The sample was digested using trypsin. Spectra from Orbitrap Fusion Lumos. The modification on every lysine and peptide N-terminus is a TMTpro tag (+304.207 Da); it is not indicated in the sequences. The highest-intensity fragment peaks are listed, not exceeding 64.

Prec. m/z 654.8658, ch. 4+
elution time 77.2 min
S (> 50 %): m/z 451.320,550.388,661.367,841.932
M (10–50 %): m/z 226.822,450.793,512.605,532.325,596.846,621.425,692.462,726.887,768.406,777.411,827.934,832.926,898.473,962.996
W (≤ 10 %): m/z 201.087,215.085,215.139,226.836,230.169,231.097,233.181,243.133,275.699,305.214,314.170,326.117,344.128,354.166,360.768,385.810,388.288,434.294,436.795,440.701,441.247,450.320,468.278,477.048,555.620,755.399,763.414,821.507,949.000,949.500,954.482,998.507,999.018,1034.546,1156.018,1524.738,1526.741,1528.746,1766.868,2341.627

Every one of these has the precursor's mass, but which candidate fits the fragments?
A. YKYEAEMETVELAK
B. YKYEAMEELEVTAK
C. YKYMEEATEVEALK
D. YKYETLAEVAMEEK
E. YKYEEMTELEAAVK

E, YKYEEMTELEAAVK. Per candidate, the matched b and y ions number 6 for A, 6 for B, 6 for C, 6 for D and 17 for E.

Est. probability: 0.99
Ions assigned:
- 201.087: internal EA
- 215.139: internal EL-CO
- 231.097: internal TE
- 243.133: internal EL
- 275.699: y2^2
- 305.214: cleaved tag
- 314.170: internal LEA
- 434.294: y1-NH3
- 450.793: b2^2
- 451.320: y1
- 468.278: b1
- 532.325: b3^2
- 550.388: y2
- 596.846: b4^2
- 621.425: y3
- 661.367: b5^2
- 692.462: y4
- 726.887: b6^2
- 768.406: b7-H2O^2
- 777.411: b7^2
- 821.507: y5
- 832.926: b8-H2O^2
- 841.932: b8^2
- 898.473: b9^2
- 954.482: b10-NH3^2
- 962.996: b10^2
- 998.507: b11^2